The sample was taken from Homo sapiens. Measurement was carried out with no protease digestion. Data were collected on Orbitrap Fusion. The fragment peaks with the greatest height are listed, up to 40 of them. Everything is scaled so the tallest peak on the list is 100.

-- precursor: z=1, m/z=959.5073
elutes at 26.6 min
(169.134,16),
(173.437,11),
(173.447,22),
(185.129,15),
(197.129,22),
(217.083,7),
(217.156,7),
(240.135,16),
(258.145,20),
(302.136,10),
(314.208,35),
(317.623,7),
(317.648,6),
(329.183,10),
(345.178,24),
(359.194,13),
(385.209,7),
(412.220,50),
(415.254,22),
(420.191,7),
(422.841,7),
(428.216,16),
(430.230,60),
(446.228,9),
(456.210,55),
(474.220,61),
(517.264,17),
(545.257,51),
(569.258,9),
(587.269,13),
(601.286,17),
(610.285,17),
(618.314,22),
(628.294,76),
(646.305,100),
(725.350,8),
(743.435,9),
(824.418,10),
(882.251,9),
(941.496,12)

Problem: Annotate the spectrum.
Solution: 169.134 = internal PV-CO, 197.129 = internal PV, 217.083 = b2, 217.156 = y2, 240.135 = internal EK-H2O, 258.145 = internal EK, 302.136 = internal EAT, 314.208 = y3, 329.183 = internal KEA, 345.178 = b3, 415.254 = y4, 430.230 = internal KEAT, 446.228 = a4, 456.210 = b4-H2O, 474.220 = b4, 517.264 = a5, 545.257 = b5, 618.314 = a6, 628.294 = b6-H2O, 646.305 = b6, 725.350 = b7-H2O, 743.435 = y7, 824.418 = b8-H2O, 941.496 = p-H2O

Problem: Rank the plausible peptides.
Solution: SEKEATPVV
Assignment confidence: 0.99